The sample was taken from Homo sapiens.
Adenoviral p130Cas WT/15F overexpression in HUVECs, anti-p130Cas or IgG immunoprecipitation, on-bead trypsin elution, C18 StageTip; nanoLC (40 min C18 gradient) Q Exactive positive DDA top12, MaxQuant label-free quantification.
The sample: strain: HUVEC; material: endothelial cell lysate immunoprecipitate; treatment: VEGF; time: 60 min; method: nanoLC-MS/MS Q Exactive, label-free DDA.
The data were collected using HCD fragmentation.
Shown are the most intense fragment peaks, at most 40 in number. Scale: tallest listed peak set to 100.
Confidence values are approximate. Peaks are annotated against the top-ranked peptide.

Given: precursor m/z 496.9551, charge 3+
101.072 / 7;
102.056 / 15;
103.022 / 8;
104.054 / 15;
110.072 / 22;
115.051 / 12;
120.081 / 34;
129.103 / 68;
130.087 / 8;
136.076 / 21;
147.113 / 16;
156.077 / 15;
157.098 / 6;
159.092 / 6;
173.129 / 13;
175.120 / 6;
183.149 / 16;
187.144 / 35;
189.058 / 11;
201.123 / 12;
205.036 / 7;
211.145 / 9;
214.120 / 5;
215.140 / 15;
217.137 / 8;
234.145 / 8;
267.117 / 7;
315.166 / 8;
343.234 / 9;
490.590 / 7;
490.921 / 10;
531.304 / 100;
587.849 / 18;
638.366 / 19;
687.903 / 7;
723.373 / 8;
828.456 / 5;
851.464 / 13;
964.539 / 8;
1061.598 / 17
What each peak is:
mz,ion
147.113,y1
234.145,y2
723.373,y6
851.464,y7
964.539,y8
1061.598,y9
531.304,y9++
587.849,y10++
638.366,y11++
687.903,y12++
115.051,b2
214.120,b3
315.166,b4
129.103,y1-H2O
130.087,y1-NH3
157.098,int GV
173.129,int VT-CO
183.149,int LP-CO
187.144,int TL-CO
201.123,int VT
211.145,int LP
215.140,int TL
120.081,imm F
Peptide: GGVTLPLKDFNLSK
How sure: confident
PTMs: none
Calculated monoisotopic mass: 1487.8348 Da
Cleavages seen: 9 of 13
Protein's organism: Homo sapiens